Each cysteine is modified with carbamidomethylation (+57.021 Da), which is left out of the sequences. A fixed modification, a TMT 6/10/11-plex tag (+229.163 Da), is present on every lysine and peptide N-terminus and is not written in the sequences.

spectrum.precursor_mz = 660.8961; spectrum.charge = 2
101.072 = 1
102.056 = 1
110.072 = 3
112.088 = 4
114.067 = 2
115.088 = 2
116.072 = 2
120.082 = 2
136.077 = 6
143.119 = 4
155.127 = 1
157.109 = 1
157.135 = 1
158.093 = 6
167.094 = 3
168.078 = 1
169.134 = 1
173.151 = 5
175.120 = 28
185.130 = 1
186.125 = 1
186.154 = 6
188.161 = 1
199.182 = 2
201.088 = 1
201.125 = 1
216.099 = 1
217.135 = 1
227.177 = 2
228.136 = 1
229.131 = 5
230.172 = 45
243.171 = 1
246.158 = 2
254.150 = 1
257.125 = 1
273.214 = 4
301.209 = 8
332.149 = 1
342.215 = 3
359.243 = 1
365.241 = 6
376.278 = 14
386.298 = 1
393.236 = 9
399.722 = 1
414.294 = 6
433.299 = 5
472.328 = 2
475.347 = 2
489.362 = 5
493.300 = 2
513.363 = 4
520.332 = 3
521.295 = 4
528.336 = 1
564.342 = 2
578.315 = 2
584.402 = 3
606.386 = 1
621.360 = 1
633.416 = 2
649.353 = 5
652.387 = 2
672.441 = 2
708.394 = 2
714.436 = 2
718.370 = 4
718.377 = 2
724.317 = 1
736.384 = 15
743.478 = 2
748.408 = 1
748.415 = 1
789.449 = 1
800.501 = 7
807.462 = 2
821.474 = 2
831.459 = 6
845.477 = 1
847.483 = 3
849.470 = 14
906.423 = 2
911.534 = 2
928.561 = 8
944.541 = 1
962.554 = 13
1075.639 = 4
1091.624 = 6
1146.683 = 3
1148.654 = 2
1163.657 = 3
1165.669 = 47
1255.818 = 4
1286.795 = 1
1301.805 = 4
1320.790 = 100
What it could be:
  YQGASILLAR [confident]
PTMs: only the fixed ones
Theoretical neutral mass: 1319.7764 Da
Matched intensity: 62%
Backbone bonds with an ion: 9 of 9
Protein: 3-isopropylmalate dehydratase small subunit (leuD, Q0K8G9)
Taxon: Cupriavidus necator
Residues the ladder does not order: none
Assignments: 101.072 (Imm-Q) | 112.088 (Imm-R-NH3) | 136.077 (Imm-Y) | 157.109 (y1-H2O) | 158.093 (y1-NH3) | 175.120 (y1) | 216.099 (GAS internal) | 229.131 (y2-NH3) | 230.172 (cleaved tag) | 246.158 (y2) | 257.125 (QGA internal) | 342.215 (y3-NH3) | 359.243 (y3) | 365.241 (a1) | 393.236 (b1) | 472.328 (y4) | 493.300 (a2) | 521.295 (b2) | 578.315 (b3) | 621.360 (a4) | 649.353 (b4) | 652.387 (prec-NH3(2+)) | 672.441 (y6) | 708.394 (a5) | 718.370 (b5-H2O) | 736.384 (b5) | 743.478 (y7) | 800.501 (y8) | 821.474 (a6) | 831.459 (b6-H2O) | 849.470 (b6) | 911.534 (y9-NH3) | 928.561 (y9) | 944.541 (b7-H2O) | 962.554 (b7) | 1075.639 (b8) | 1146.683 (b9) | 1320.790 (prec)

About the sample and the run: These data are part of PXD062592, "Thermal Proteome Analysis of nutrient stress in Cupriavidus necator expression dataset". Origin (species): Cupriavidus necator H16. Conditions of this sample: strain: H16; material: cells. Proteins were digested with trypsin. Spectra from Q Exactive. Multiply charged fragments may be listed at their singly charged m/z, since the data were charge-deconvoluted.